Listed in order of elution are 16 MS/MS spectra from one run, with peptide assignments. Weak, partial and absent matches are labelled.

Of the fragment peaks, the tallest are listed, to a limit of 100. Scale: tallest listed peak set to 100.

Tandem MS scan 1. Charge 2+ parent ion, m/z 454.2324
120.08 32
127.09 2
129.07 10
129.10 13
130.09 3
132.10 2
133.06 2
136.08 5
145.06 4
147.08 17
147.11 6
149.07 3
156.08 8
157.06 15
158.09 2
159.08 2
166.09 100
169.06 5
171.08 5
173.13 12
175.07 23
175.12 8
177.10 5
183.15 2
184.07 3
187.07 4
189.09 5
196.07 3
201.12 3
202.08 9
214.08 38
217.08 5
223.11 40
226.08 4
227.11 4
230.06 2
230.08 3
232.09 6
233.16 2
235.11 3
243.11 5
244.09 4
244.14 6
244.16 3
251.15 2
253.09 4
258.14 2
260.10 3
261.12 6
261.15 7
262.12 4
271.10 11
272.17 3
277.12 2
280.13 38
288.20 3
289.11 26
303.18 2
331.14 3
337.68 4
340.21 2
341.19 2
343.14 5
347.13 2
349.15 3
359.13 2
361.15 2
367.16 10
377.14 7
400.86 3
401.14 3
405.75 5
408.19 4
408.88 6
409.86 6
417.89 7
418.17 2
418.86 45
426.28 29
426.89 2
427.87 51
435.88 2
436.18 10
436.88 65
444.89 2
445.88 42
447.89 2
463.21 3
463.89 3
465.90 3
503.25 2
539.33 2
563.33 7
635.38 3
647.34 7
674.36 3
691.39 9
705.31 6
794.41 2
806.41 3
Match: TDQYRPK
Certainty: 65%
Could also be: none close
Identified fragments: 129.10 = y1-H2O | 130.09 = y1-NH3 | 136.08 = Y immonium | 147.11 = y1 | 189.09 = a2 | 217.08 = b2 | 244.16 = y2 | 337.68 = y5-NH3 2+ | 563.33 = y4 | 674.36 = y5-NH3 | 691.39 = y5 | 806.41 = y6

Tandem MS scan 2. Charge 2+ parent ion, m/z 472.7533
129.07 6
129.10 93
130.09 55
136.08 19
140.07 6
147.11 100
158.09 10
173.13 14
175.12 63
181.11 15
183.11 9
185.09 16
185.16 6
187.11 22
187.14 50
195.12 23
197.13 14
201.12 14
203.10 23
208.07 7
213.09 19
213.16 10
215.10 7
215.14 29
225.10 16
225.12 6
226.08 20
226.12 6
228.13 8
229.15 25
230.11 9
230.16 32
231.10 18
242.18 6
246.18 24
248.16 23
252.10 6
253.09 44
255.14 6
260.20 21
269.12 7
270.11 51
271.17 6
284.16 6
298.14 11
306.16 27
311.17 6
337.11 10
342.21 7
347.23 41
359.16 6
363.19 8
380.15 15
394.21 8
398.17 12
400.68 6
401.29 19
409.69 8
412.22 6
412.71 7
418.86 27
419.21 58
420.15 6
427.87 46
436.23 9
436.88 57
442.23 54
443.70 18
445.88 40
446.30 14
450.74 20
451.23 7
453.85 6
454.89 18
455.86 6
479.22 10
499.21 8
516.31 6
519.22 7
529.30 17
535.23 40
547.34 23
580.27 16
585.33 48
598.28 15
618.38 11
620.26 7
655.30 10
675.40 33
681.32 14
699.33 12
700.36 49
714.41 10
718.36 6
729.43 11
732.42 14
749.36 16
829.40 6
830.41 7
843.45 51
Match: TE[Dehydrated]GGATVTVK
Certainty: 55%
Could also be: T[Dehydrated]EGGATVTVK (prob. 35%)
These differ only in where the modification sits.
From protein: Myosin-4 (Myh4, Q5SX39)
Protein's organism: Mus musculus
Identified fragments, assuming the first: 129.10 = y1-H2O | 130.09 = y1-NH3 | 147.11 = y1 | 185.09 = a2 | 208.07 = E[Dehydrated]GG-H2O internal | 213.09 = b2 | 226.08 = E[Dehydrated]GG internal | 229.15 = y2-NH3 | 230.11 = GAT internal | 246.18 = y2 | 252.10 = b3-H2O | 270.11 = b3 | 347.23 = y3 | 380.15 = b5-H2O | 398.17 = b5 | 446.30 = y4 | 499.21 = b6 | 547.34 = y5 | 580.27 = b7-H2O | 598.28 = b7 | 618.38 = y6 | 675.40 = y7 | 681.32 = b8-H2O | 699.33 = b8 | 714.41 = y8-H2O | 732.42 = y8 | 843.45 = y9

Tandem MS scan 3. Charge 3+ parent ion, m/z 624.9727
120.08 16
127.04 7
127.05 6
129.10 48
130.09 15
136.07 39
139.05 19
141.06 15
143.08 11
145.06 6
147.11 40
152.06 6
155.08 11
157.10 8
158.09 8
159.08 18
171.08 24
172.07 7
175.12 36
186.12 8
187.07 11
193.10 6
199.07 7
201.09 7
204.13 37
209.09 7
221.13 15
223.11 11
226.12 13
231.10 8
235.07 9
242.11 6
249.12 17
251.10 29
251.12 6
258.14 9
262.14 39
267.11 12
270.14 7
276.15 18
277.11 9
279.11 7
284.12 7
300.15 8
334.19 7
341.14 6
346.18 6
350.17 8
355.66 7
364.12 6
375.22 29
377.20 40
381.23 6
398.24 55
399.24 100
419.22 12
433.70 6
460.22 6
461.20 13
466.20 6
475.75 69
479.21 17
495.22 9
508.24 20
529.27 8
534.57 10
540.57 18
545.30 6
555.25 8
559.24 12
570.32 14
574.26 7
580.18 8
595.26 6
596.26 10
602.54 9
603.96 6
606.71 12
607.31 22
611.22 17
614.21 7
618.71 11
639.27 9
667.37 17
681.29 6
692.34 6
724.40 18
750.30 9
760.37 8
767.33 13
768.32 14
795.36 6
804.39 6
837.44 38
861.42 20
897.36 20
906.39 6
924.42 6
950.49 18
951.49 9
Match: VGP[Oxidation]P[Oxidation]GPSGNAGP[Oxidation]P[Oxidation]GPP[Oxidation]GPVGK
Certainty: 50%
Could also be: VGPP[Oxidation]GP[Oxidation]SGNAGP[Oxidation]P[Oxidation]GPP[Oxidation]GPVGK (prob. 15%)
These differ only in where the modification sits.
Identified fragments, assuming the first: 129.10 = a2 | 130.09 = y1-NH3 | 147.11 = y1 | 157.10 = b2 | 186.12 = y2-H2O | 204.13 = y2 | 242.11 = GPS internal | 270.14 = b3 | 284.12 = GP[Oxidation]P[Oxidation] internal | 334.19 = y7 2+ | 341.14 = GP[Oxidation]P[Oxidation]G internal | 419.22 = y9 2+ | 475.75 = y10 2+ | 570.32 = y6 | 667.37 = y7 | 724.40 = y8 | 795.36 = b9 | 837.44 = y9 | 906.39 = b11-NH3 | 950.49 = y10

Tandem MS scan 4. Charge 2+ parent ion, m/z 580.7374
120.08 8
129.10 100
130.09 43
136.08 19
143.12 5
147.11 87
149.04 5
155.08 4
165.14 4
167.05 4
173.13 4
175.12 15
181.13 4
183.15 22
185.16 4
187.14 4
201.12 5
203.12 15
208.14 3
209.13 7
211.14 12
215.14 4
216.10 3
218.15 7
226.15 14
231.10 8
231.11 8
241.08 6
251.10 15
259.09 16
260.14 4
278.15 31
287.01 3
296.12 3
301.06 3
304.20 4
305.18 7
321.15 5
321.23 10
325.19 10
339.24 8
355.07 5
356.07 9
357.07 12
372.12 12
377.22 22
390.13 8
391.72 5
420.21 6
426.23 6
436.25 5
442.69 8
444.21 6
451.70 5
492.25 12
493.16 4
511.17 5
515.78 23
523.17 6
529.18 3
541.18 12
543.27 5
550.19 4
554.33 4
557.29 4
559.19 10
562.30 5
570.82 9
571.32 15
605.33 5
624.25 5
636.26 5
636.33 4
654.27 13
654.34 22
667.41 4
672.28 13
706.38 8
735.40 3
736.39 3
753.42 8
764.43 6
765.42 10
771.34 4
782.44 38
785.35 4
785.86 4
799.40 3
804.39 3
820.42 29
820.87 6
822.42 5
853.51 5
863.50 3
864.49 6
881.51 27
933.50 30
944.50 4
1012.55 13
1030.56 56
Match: EEMVLDDSAK with an aluminium ion in place of three protons (+23.958 Da) (unlocalised)
Certainty: 90%
Could also be: none close
From protein: Sarcoplasmic/endoplasmic reticulum calcium ATPase 1 (Atp2a1, Q8R429)
Protein's organism: Mus musculus
Identified fragments: 129.10 = y1-H2O | 130.09 = y1-NH3 | 147.11 = y1 | 201.12 = y2-NH3 | 218.15 = y2 | 231.10 = a2 | 241.08 = b2-H2O | 259.09 = b2 | 305.18 = y3 | 372.12 = b3-H2O | 390.13 = b3 | 420.21 = y4 | 442.69 = y8-H2O 2+ | 451.70 = y8 2+ | 541.18 = y5-H2O | 559.19 = y5 | 654.27 = y6-H2O | 672.28 = y6 | 771.34 = y7

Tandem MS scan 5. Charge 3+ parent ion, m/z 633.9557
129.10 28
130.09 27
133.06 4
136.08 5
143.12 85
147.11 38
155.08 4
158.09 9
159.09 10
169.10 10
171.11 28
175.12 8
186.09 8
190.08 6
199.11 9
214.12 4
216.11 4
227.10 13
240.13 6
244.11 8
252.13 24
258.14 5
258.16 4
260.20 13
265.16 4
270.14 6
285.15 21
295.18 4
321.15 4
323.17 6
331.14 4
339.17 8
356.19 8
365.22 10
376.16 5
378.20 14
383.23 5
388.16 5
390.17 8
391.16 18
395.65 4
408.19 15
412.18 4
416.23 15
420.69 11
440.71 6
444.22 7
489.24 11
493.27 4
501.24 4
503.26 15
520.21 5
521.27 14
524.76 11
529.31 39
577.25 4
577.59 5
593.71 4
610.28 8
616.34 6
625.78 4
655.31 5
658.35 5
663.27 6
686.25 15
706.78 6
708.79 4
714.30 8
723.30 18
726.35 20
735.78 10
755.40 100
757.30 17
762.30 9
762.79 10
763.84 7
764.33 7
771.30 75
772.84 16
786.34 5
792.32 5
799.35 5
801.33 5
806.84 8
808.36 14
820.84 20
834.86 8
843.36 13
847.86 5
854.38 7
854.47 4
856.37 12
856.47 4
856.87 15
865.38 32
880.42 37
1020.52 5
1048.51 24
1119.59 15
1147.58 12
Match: AVNAVGTSENSQESEVIK with a calcium ion in place of two protons (+37.947 Da) (unlocalised)
Certainty: 40%
Could also be: none close
Identified fragments: 129.10 = y1-H2O | 130.09 = y1-NH3 | 143.12 = a2 | 147.11 = y1 | 171.11 = b2 | 240.13 = VGT-H2O internal | 258.14 = VGT internal | 260.20 = y2 | 285.15 = b3 | 339.17 = b4-NH3 | 356.19 = b4 | 577.25 = y16 3+ | 577.59 = y16 3+ M+1 | 610.28 = y17 3+ | 714.30 = y13-H2O 2+ | 723.30 = y13 2+ | 763.84 = y14-H2O 2+ | 764.33 = y14-H2O 2+ M+1 | 772.84 = y14 2+ | 799.35 = y15-H2O 2+ | 808.36 = y15 2+ | 856.37 = y16-H2O 2+ | 856.87 = y16-NH3 2+ | 865.38 = y16 2+

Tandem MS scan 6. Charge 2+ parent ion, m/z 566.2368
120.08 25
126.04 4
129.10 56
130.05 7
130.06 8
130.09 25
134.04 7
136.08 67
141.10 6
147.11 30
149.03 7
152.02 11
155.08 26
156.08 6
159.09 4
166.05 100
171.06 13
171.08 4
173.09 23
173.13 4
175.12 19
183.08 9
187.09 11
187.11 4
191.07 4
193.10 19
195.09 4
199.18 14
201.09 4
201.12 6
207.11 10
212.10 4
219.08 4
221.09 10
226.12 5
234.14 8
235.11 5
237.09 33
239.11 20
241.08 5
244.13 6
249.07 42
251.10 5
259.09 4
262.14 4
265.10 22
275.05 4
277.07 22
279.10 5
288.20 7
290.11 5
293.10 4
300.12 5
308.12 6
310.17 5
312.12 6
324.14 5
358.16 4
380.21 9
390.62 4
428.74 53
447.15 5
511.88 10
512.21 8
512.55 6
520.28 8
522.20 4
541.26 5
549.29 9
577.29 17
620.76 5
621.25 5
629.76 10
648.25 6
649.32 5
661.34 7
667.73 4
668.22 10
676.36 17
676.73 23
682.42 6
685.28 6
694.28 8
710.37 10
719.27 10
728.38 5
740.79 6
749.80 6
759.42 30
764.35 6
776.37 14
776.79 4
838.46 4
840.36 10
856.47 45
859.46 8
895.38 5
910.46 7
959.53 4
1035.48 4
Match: YDKIEDMAM[Oxidation]
Certainty: 99%
Could also be: none close
Chemical formula: C47H74N10O18S2
Calculated monoisotopic mass: 1130.4624 Da
Order not fixed by the main ion series: Y1-D2, K3-I4
Identified fragments: 136.08 = Y immonium | 166.05 = y1 | 173.09 = y2-CH4SO | 219.08 = y2-H2O | 237.09 = y2 | 251.10 = a2 | 279.10 = b2 | 520.28 = b4 | 649.32 = b5 | 764.35 = b6 | 895.38 = b7

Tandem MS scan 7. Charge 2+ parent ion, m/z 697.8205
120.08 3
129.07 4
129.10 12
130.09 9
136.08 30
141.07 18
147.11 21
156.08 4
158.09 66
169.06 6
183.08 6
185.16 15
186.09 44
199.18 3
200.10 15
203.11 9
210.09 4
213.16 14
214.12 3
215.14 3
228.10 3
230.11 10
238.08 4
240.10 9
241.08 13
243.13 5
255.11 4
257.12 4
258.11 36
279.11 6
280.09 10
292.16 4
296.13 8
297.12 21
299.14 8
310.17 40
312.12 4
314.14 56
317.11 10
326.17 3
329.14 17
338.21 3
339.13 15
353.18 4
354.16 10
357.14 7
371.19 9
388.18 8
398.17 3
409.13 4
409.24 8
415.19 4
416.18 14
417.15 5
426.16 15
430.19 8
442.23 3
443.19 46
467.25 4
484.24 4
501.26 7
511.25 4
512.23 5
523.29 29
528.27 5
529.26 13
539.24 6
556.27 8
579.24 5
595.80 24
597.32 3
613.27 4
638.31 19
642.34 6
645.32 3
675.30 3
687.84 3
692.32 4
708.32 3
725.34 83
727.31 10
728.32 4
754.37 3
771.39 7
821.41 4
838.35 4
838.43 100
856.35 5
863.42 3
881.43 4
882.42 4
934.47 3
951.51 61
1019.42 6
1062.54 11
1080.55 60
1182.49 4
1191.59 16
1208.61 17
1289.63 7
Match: LVYYEGGPVC[Carbamidomethyl]TH
Certainty: 90%
Could also be: none close
Chemical formula: C63H91N15O19S
Calculated monoisotopic mass: 1393.6336 Da
From protein: Ryanodine receptor 1 (Ryr1, E9PZQ0)
Protein's organism: Mus musculus
Order not fixed by the main ion series: L1-V2, P8-V9
Identified fragments: 136.08 = Y immonium | 156.08 = y1 | 185.16 = a2 | 213.16 = b2 | 257.12 = y2 | 417.15 = y3 | 613.27 = y5 | 725.34 = b6 | 727.31 = y7 | 838.35 = y8-H2O | 856.35 = y8 | 1019.42 = y9 | 1182.49 = y10

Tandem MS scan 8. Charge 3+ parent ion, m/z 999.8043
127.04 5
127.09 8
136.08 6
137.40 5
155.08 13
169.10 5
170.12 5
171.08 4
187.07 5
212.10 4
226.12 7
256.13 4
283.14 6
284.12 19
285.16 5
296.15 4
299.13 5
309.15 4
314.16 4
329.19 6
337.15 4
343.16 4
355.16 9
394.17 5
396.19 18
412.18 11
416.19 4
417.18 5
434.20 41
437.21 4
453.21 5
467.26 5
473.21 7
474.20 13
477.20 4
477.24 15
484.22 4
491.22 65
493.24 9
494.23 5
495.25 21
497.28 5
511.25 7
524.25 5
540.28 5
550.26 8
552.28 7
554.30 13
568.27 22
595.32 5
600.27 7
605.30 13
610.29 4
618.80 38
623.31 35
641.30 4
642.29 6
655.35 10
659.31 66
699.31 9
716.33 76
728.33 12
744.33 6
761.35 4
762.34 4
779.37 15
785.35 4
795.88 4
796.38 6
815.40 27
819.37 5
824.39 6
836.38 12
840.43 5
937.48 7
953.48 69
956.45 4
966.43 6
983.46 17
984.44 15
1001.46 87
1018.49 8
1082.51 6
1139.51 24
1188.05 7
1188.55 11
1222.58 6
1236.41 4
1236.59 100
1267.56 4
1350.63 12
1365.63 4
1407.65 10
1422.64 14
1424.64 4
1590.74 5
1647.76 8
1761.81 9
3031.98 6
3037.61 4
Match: GPP[Oxidation]GAVGAP[Oxidation]GPQGFQGPAGEPGEP[Oxidation]GQTGPAGPR
Certainty: 50%
Could also be: GPP[Oxidation]GAVGAPGP[Oxidation]QGFQGPAGEPGEP[Oxidation]GQTGPAGPR (prob. 15%)
These differ only in where the modification sits.
Identified fragments, assuming the first: 127.09 = a2 | 155.08 = b2 | 169.10 = PA internal | 171.08 = P[Oxidation]G internal | 187.07 = GE internal | 226.12 = PQ internal | 256.13 = TGP internal | 283.14 = GPQ internal | 284.12 = GEP internal | 285.16 = GAVG internal | 299.13 = P[Oxidation]GQ internal | 329.19 = y3 | 355.16 = PAGE internal | 396.19 = b5 | 453.21 = P[Oxidation]GPQG internal | 467.26 = a6 | 477.24 = y10 2+ | 495.25 = b6 | 497.28 = y5 | 552.28 = b7 | 554.30 = y6 | 595.32 = a8 | 600.27 = P[Oxidation]GPQGF internal | 605.30 = b8-H2O | 618.80 = y13 2+ | 623.31 = b8 | 655.35 = y7 | 795.88 = y17 2+ | 796.38 = y17 2+ M+1 | 824.39 = y18 2+ | 840.43 = y9 | 953.48 = y10 | 1001.46 = b12-NH3 | 1018.49 = b12 | 1082.51 = y11 | 1188.05 = y25 2+ | 1188.55 = y25 2+ M+1 | 1222.58 = b14 | 1236.59 = y13 | 1350.63 = b15 | 1365.63 = y14 | 1407.65 = b16 | 1590.74 = y17 | 1647.76 = y18 | 1761.81 = b20

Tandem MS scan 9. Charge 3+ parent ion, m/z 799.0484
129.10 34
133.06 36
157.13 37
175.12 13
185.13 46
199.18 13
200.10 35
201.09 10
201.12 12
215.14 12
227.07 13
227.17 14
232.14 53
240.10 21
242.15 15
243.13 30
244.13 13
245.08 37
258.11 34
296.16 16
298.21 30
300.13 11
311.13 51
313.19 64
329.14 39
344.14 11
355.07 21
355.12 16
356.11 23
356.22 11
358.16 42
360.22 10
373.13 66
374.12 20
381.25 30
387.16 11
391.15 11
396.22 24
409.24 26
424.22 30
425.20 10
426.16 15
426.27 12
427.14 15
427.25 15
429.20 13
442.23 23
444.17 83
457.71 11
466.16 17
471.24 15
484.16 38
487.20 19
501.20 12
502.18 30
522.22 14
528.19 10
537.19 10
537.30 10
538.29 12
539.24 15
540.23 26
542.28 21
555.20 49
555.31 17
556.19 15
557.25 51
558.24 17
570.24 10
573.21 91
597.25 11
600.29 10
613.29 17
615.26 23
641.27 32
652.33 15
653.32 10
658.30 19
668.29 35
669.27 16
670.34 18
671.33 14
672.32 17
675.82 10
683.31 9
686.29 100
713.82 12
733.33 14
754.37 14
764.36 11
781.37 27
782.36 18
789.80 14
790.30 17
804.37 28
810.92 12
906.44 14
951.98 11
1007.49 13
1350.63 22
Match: ALQEAHQQTLDDLQAEEDKVN
Certainty: 98%
Could also be: none close
Chemical formula: C99H159N29O40
Calculated monoisotopic mass: 2394.1299 Da
Order not fixed by the main ion series: A1-L2, A5-Q8, L10-D12, L13-Q14, E16-D18, K19-V20
Identified fragments: 133.06 = y1 | 157.13 = a2 | 185.13 = b2 | 296.16 = b3-NH3 | 313.19 = b3 | 360.22 = y3 | 424.22 = b4-H2O | 425.20 = b4-NH3 | 442.23 = b4 | 457.71 = y8-H2O 2+ | 675.82 = b12 2+ | 733.33 = y6 | 804.37 = y7 | 906.44 = b8 | 1007.49 = b9 | 1350.63 = b12

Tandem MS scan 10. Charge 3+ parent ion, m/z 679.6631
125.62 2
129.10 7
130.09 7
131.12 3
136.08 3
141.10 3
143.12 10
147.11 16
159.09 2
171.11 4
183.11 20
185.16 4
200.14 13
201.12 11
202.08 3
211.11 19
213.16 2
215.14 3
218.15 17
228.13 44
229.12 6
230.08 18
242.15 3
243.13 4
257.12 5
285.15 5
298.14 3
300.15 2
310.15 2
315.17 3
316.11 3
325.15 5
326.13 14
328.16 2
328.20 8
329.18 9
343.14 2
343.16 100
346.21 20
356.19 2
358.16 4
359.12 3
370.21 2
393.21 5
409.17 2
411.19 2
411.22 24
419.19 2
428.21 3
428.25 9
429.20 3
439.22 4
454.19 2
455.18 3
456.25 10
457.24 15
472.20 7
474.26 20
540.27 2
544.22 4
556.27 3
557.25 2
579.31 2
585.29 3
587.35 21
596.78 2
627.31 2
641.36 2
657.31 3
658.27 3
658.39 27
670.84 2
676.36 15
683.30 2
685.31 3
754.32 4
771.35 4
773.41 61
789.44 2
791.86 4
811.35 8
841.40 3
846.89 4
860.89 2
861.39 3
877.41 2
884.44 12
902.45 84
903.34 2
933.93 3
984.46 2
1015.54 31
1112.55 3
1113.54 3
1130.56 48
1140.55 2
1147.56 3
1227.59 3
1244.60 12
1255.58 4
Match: AVNAVGVSEPSEISENVVAK + a calcium ion in place of two protons (+37.947 Da) (site open)
Certainty: 40%
Could also be: none close
Identified fragments: 129.10 = y1-H2O | 130.09 = y1-NH3 | 143.12 = a2 | 147.11 = y1 | 171.11 = b2 | 200.14 = y2-H2O | 201.12 = y2-NH3 | 218.15 = y2 | 285.15 = b3 | 328.20 = a4 | 356.19 = b4 | 557.25 = y10 2+ | 596.78 = y11-H2O 2+ | 791.86 = y15 2+ | 841.40 = y16 2+ | 933.93 = y18 2+ | 1112.55 = a12 | 1140.55 = b12

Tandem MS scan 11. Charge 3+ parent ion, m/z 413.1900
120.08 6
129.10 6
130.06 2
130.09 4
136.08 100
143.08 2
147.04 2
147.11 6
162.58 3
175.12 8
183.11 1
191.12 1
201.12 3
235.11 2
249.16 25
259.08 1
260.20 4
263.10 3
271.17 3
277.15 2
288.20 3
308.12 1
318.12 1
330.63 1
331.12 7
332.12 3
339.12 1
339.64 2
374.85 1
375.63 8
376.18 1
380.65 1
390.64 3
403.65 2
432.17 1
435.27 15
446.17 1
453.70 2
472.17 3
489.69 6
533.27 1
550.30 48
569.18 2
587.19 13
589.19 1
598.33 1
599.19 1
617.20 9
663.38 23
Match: not identified

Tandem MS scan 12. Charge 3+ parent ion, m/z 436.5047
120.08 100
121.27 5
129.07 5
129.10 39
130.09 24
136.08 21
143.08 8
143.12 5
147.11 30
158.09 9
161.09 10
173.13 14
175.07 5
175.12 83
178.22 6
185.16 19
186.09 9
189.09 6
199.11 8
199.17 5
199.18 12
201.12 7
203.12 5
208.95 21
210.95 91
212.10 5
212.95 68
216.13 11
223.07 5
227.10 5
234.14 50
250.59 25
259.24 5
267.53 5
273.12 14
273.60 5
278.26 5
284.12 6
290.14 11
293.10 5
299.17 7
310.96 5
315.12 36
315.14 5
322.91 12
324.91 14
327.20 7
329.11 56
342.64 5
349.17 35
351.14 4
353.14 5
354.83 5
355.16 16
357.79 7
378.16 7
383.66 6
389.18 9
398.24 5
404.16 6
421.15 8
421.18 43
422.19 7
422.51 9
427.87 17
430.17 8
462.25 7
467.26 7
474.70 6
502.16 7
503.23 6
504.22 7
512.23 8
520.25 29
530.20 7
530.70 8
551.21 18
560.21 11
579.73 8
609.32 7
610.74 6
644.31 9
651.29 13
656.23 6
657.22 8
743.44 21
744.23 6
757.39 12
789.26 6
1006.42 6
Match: STGMIEMVMDR with a calcium ion in place of two protons (+37.947 Da); the site is not settled
Certainty: 90%
Could also be: none close
From protein: Myomesin 2 (Myom2, Q14BI5)
Protein's organism: Mus musculus
Identified fragments: 158.09 = y1-NH3 | 161.09 = a2 | 175.12 = y1 | 189.09 = b2 | 273.12 = y2-NH3 | 290.14 = y2 | 404.16 = y3-NH3 | 421.18 = y3 | 503.23 = y4-NH3 | 520.25 = y4 | 551.21 = y9-H2O 2+ | 560.21 = y9 2+ | 610.74 = y10 2+ | 651.29 = y5 | 657.22 = b6

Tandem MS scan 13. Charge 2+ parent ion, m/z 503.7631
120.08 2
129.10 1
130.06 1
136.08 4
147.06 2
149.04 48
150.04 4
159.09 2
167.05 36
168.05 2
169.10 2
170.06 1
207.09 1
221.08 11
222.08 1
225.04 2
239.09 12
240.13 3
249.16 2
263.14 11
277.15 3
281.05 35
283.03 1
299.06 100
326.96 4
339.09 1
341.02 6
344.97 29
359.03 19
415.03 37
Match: unknown

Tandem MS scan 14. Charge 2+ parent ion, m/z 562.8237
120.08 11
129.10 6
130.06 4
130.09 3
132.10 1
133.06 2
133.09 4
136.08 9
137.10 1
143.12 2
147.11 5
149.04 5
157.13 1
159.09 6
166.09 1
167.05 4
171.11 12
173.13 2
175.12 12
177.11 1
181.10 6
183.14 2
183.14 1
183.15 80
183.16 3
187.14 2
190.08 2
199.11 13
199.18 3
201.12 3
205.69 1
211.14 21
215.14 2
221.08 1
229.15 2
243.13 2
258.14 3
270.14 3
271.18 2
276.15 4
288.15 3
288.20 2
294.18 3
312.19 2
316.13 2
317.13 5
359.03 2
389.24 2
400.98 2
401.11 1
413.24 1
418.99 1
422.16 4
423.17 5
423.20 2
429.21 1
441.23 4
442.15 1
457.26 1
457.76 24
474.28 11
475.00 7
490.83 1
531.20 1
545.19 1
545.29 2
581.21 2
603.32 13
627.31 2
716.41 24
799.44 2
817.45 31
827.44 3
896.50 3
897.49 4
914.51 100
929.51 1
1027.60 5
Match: PLPTIEWLR
Certainty: 99%
Could also be: none close
Chemical formula: C54H85N13O13
Calculated monoisotopic mass: 1123.6390 Da
From protein: Titin (Ttn, A2ASS6)
Protein's organism: Mus musculus
Order not fixed by the main ion series: none
Identified fragments: 159.09 = W immonium | 171.11 = PT-CO internal | 175.12 = y1 | 181.10 = PT-H2O internal | 183.15 = a2 | 187.14 = TI-CO internal | 199.11 = PT internal | 211.14 = b2 | 215.14 = TI internal | 243.13 = IE internal | 271.18 = y2-NH3 | 288.20 = y2 | 294.18 = LPT-H2O internal | 312.19 = LPT internal | 316.13 = EW internal | 429.21 = IEW internal | 441.23 = PTIE internal | 457.26 = y3-NH3 | 457.76 = y7 2+ | 474.28 = y3 | 603.32 = y4 | 627.31 = PTIEW internal | 716.41 = y5 | 799.44 = y6-H2O | 817.45 = y6 | 896.50 = y7-H2O | 897.49 = y7-NH3 | 914.51 = y7 | 1027.60 = y8

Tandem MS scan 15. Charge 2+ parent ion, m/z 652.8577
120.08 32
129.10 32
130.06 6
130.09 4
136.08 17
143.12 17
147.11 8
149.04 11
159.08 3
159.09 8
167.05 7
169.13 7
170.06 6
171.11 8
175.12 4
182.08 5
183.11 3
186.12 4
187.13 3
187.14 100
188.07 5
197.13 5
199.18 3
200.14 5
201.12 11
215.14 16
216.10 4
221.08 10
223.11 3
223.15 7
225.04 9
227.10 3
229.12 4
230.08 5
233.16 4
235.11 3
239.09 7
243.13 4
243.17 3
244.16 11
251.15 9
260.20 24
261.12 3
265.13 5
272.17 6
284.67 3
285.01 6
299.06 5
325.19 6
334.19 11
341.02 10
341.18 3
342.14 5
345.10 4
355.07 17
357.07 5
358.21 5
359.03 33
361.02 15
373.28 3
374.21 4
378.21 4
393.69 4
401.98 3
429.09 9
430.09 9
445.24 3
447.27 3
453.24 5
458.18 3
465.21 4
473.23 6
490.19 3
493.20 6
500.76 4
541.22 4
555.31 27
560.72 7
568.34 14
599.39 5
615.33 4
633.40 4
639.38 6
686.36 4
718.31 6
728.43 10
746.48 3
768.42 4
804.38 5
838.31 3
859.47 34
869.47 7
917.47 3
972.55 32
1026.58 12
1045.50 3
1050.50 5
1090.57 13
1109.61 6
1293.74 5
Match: TLDNDIM[Oxidation]LIKL
Certainty: 70%
Could also be: none close
Identified fragments: 187.14 = a2 | 197.13 = b2-H2O | 215.14 = b2 | 243.17 = y2-NH3 | 260.20 = y2 | 373.28 = y3 | 541.22 = b5-H2O | 633.40 = y5 | 746.48 = y6 | 1026.58 = y9-CH4SO | 1090.57 = y9 | 1109.61 = b10-CH4SO

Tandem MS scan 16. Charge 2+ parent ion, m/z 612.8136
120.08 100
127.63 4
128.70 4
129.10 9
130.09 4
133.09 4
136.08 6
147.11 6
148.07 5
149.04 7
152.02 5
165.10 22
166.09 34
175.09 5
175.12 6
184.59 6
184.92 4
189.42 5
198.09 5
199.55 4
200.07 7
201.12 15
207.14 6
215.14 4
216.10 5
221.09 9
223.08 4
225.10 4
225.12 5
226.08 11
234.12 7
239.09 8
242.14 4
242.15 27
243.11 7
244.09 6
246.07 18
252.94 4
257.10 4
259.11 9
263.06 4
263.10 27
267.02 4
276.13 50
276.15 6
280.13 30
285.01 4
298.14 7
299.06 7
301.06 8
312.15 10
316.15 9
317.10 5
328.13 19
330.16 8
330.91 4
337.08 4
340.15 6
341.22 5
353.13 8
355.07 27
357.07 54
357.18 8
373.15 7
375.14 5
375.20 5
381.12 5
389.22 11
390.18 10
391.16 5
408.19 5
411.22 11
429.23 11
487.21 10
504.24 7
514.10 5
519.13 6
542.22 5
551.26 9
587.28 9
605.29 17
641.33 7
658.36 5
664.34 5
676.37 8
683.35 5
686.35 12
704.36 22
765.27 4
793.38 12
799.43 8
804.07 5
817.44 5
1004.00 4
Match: FQLDTVLQNF
Certainty: 99%
Could also be: none close
Chemical formula: C57H85N13O17
Calculated monoisotopic mass: 1223.6186 Da
From protein: Nebulin (Neb, A0A571BF58)
Protein's organism: Mus musculus
Order not fixed by the main ion series: F1-Q2
Identified fragments: 120.08 = F immonium | 166.09 = y1 | 259.11 = b2-NH3 | 263.10 = y2-NH3 | 276.13 = b2 | 280.13 = y2 | 298.14 = DTV-H2O internal | 312.15 = LDT-H2O internal | 316.15 = DTV internal | 330.16 = LDT internal | 341.22 = VLQ internal | 357.18 = QLD internal | 389.22 = b3 | 390.18 = y3-H2O | 391.16 = y3-NH3 | 408.19 = y3 | 429.23 = LDTV internal | 487.21 = b4-NH3 | 504.24 = b4 | 587.28 = b5-H2O | 605.29 = b5 | 676.37 = a6 | 686.35 = b6-H2O | 704.36 = b6 | 799.43 = b7-H2O | 817.44 = b7

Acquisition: The sample was sourced from Mus musculus. Conditions of this sample: strain: C57BL/6J; material: quadriceps muscle; extract: multiplexed kinase inhibitor bead enrichment. The protease here was trypsin. Run on Q Exactive HF, fragmented with HCD.